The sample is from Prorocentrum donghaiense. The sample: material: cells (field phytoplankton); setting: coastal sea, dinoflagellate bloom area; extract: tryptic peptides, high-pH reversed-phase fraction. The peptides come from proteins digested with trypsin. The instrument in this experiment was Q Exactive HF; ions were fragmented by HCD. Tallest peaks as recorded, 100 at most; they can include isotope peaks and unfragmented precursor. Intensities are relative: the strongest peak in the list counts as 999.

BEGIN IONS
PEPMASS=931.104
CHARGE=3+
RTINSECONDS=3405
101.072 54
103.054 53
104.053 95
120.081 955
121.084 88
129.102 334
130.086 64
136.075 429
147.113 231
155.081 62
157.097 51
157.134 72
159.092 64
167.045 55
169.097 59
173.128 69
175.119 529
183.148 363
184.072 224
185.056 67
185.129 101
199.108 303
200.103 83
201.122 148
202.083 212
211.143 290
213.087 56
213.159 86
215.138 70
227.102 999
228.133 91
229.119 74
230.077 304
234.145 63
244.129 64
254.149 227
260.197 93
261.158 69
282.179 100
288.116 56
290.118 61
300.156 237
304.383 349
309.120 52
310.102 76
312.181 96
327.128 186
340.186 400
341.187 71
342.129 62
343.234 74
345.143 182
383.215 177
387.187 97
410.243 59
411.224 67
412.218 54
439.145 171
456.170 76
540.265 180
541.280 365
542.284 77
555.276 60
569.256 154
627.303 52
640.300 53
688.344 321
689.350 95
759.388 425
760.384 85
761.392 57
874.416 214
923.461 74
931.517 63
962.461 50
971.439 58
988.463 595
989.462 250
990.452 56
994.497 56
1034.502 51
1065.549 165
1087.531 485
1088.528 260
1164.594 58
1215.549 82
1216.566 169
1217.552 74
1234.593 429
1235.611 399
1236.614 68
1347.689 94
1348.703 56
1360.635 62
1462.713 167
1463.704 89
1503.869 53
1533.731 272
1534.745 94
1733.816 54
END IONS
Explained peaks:
- int(PE), 227.102
- imm(F), 120.081
- y9, 988.463
- y1, 175.119
- y10, 1087.531
- y11, 1234.593
- y7, 759.388
- int(PEL), 340.186
- y5, 541.280
- y6, 688.344
- b2, 230.077
- int(PE-CO), 199.108
- y14, 1533.731
- y10 13C, 1088.528
- y9 13C, 989.462
- int(LAD), 300.156
- y8, 874.416
- a2, 202.083
- b3, 327.128
- int(PELAE), 540.265
- y3, 383.215
- b4-NH3, 439.145
- y11-H2O, 1216.566
- y13, 1462.713
- b5, 569.256
- int(SL), 201.122
- int(LA), 185.129
- int(SLAD), 387.187
- y2, 312.181
- y6 13C, 689.350
- imm(M), 104.053
- y14 13C, 1534.745
- y12, 1347.689
- y13 13C, 1463.704
- imm(F) 13C, 121.084
- y7 13C, 760.384
- y5 13C, 542.284
- b4, 456.170
- b3-NH3, 310.102
- int(DL), 229.119
- y11-NH3, 1217.552
- int(LA-CO), 157.134
- int(PEL) 13C, 341.187
- int(SL-CO), 173.128
- int(LF), 261.158
- int(PELA), 411.224
- int(DPE), 342.129
- int(SMA), 290.118
- y9-NH3, 971.439
- y7 13C2, 761.392
- int(DP), 213.087
- int(AES), 288.116
- y12 13C, 1348.703
- b6, 640.300
- int(PELAES), 627.303
- b3-H2O, 309.120
Call: NDPELAESMASLADLFVNDAFGTAHR
Chance of being right: 99%
Modified residues: none
Chemical formula: C120H183N33O42S
Calculated monoisotopic mass: 2790.2919 Da
Explained intensity: 68%
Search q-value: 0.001
Observed mass: 2790.290 Da
Stretches of unproven order: N1-D2, E7-L12, G22-T23